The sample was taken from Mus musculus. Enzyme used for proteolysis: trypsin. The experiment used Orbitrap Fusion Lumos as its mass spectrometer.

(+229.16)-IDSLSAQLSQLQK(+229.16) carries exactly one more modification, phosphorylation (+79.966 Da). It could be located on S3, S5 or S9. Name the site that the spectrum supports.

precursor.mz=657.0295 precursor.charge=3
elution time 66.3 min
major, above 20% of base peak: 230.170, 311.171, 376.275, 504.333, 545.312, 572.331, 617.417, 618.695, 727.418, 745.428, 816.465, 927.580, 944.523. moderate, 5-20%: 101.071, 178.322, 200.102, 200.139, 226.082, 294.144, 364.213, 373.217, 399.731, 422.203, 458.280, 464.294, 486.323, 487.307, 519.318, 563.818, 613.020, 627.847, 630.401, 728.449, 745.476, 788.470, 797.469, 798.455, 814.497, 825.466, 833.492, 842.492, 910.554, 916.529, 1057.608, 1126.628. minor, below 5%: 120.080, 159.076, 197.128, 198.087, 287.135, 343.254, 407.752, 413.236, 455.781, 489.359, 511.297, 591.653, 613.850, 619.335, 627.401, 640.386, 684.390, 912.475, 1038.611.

Result: site S9, (+229.16)-IDSLSAQLS(+79.97)QLQK(+229.16). S9 fits b5+ at 745.428, b6+ at 816.465 and b7+ at 944.523; the alternative, S5, fails to. b5+ at 745.428, b6+ at 816.465 and b7+ at 944.523 will fit S9 but will not fit S3.

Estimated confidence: almost certain
Ion assignments: y1+ = 376.275 | y2+ = 504.333 | y3+ = 617.417 | y4+ = 745.476 | y5+ = 912.475 | b1+ = 343.254 | b2+ = 458.280 | b3+ = 545.312 | b5+ = 745.428 | b6+ = 816.465 | b7+ = 944.523 | b8+ = 1057.608 | y2-H2O+ = 486.323 | y2-NH3+ = 487.307 | y4-NH3+ = 728.449 | y5-H3PO4+ = 814.497 | y5-H3PO4++ = 407.752 | y6-H3PO4+ = 927.580 | y6-H3PO4++ = 464.294 | b4-H2O+ = 640.386 | b5-H2O+ = 727.418 | b6-H2O+ = 798.455 | b9-H3PO4+ = 1126.628 | a6+ = 788.470 | a7+ = 916.529 | int(SA) = 159.076 | int(AQ) = 200.102 | int(SAQ) = 287.135 | imm(Q) = 101.071 | tag ion = 230.170